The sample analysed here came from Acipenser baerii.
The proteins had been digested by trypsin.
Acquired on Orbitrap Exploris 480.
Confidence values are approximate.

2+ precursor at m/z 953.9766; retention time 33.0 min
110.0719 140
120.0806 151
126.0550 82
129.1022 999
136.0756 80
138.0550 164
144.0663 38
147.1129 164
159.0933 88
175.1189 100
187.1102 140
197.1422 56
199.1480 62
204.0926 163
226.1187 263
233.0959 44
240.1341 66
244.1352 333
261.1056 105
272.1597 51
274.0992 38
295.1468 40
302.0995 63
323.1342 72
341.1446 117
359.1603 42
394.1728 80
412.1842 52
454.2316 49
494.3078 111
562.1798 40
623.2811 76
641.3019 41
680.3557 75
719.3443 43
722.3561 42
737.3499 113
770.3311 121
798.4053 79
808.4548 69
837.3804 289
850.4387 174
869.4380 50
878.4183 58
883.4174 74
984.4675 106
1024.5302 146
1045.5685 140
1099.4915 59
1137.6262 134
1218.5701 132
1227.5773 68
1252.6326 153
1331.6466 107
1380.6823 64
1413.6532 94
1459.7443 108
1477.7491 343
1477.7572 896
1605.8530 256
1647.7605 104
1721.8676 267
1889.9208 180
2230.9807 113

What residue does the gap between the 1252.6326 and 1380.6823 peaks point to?
Peak-to-peak difference 128.0497; matches glutamine (Q), residue mass 128.0586.

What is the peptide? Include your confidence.
ADDKPQDLSEKADSFIK
Confidence: 99%

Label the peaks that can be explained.
y1-H2O+ at 129.1022, y13+ at 1477.7572, y14+ at 1605.8530, y1+ at 147.1129, y11+ at 1252.6326, Imm-F at 120.0806, y9+ at 1024.5302, y10+ at 1137.6262, b7+ at 770.3311, int(PQD) at 341.1446, y13-H2O+ at 1459.7443, b15+ at 1647.7605, b13+ at 1413.6532, y6+ at 680.3557, b8+ at 883.4174, y7+ at 808.4548, b11+ at 1227.5773, y12+ at 1380.6823, b3+ at 302.0995, b10+ at 1099.4915, b4-H2O+ at 412.1842, int(PQDL) at 454.2316, b12-NH3++ at 641.3019, a3+ at 274.0992